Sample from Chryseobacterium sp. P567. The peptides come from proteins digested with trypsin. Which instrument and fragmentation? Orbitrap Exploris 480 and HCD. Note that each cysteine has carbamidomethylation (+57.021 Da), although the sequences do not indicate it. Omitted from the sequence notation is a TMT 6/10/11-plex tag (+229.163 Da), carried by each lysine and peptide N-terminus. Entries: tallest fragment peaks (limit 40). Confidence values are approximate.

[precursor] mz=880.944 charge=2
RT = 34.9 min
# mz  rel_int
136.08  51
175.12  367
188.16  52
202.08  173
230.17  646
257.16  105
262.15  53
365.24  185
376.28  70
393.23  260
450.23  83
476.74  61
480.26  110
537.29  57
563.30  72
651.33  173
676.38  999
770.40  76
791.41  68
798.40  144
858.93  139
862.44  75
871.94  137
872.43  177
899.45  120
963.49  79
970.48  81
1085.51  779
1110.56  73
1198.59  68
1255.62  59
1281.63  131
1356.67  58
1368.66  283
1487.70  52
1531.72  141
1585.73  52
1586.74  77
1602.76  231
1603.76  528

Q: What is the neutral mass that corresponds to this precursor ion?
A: A neutral mass of 1759.873 Da follows from (m/z − 1.00728) × 2.

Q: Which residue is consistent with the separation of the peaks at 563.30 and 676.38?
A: Spacing 113.08 -> leucine or isoleucine (L/I), residue mass 113.08.

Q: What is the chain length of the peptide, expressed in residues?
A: Number of residues: 14.

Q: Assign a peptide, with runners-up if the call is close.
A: YSGNFTADIGTMVR 99%

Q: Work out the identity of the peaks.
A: 175.12 [y1], 563.30 [y5], 676.38 [y6], 791.41 [y7], 862.44 [y8], 963.49 [y9], 1110.56 [y10], 1281.63 [y12], 1368.66 [y13], 393.23 [b1], 480.26 [b2], 537.29 [b3], 651.33 [b4], 798.40 [b5], 899.45 [b6], 970.48 [b7], 1085.51 [b8], 1198.59 [b9], 1255.62 [b10], 1356.67 [b11], 1487.70 [b12], 257.16 [y2-NH3], 365.24 [a1], 770.40 [a5], 871.94 [p-H2O++], 872.43 [p-NH3++], 136.08 [Y immonium], 230.17 [whole tag]

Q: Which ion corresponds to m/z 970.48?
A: At m/z 970.48 the ion is b7, which denotes the first 7 residues (YSGNFTA), charge 1+.

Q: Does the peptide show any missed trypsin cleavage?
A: No, none.

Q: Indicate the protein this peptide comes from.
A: LPS-assembly protein LptD (EU348_12510, A0A411DNL7, Chryseobacterium indologenes), residues 297 to 310.

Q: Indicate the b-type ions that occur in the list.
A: b1, b2, b3, b4, b5, b6, b7, b8, b9, b10, b11 and b12.